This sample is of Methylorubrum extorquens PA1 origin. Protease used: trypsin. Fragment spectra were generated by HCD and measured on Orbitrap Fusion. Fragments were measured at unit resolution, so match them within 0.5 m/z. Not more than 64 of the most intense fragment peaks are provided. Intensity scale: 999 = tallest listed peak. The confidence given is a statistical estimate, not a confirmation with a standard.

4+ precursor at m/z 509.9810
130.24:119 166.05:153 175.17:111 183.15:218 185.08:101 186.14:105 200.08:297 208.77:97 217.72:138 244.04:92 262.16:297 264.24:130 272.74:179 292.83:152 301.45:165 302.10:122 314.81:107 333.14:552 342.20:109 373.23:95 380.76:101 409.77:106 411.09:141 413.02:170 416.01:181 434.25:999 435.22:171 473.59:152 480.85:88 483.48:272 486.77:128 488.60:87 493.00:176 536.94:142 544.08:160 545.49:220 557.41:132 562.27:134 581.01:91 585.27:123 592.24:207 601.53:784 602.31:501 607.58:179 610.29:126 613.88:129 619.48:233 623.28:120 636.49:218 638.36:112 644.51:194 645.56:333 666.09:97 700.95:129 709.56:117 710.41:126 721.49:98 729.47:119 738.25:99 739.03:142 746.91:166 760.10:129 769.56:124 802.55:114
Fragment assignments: 175.17 [y1] | 262.16 [y2] | 333.14 [y3] | 434.25 [y4] | 562.27 [y5] | 200.08 [b2] | 601.53 [b12++] | 645.56 [b13++] | 738.25 [b15++] | 802.55 [b16++] | 435.22 [y4 isotope]
Leading candidate: AQDDAAHLHADGSEGQTASR [very strong]
Modifications: none | Formula: C80H125N29O34 | Theoretical neutral mass: 2035.8944 Da | Mass error: +0.3 ppm | Bond coverage: 8 of 19 | Neutral mass: 2035.895 Da